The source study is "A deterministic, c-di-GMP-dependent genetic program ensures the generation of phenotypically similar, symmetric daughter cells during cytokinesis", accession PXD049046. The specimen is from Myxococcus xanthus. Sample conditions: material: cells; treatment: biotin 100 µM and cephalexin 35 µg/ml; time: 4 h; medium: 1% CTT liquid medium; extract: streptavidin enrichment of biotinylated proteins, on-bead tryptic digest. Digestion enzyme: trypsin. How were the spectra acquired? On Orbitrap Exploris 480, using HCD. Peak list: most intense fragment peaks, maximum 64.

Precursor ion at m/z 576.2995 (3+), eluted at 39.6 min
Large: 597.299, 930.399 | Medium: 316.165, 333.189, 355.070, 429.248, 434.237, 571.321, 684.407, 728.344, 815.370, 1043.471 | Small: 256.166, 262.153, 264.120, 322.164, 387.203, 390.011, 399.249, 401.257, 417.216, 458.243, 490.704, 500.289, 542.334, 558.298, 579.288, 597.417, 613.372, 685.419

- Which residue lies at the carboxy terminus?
  Residue: arginine (R).

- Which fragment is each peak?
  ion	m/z
y2 +SR	262.153
y3 +A	333.189
y4 +T	434.237
y5 +Y	597.299
y6 +M	728.344
y7 +S	815.370
y8 +D	930.399
y9 +L	1043.471
b3 +IAA	256.166
b5 +PF	500.289
b6 +A	571.321
b7 +I	684.407
y3-NH3	316.165
y4-NH3	417.216
y5-H2O	579.288
internal AAPF	387.203
internal PFAI	429.248
internal PFAIL	542.334

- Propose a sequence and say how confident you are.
  * IAAPFAILDSMYTASR (confidence 99%)